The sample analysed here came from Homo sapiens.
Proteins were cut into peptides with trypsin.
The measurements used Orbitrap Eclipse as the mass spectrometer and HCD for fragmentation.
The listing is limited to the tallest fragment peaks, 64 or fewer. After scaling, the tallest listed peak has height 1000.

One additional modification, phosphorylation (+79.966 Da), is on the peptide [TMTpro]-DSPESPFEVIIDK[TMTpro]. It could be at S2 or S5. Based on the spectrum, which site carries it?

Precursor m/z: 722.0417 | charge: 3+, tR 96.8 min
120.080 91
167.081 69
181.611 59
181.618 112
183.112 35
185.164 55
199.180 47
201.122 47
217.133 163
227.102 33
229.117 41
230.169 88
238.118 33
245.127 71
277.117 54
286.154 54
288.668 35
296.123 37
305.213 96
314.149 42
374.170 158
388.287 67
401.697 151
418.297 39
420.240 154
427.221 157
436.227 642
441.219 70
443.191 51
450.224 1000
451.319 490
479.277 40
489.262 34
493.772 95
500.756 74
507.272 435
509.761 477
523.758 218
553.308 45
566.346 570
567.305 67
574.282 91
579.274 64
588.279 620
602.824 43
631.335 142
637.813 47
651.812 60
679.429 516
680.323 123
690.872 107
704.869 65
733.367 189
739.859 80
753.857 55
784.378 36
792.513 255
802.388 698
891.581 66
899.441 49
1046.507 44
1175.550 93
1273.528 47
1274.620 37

The ion evidence from b2 at 507.272 and b4 at 733.367 matches a modified S5 and not a modification on S2. S5 is the modified position, so the peptide reads [TMTpro]-DSPES[Phospho]PFEVIIDK[TMTpro].

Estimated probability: 0.99
Assignments: 120.080 = immonium F, 305.213 = cleaved tag, 374.170 = int. PFE, 420.240 = b1, 451.319 = y1, 479.277 = a2, 489.262 = b2-18, 507.272 = b2, 566.346 = y2, 679.429 = y3, 733.367 = b4, 792.513 = y4, 802.388 = b5-98, 891.581 = y5, 899.441 = b6-98, 1046.507 = b7-98, 1175.550 = b8-98, 1273.528 = b8, 1274.620 = b9-98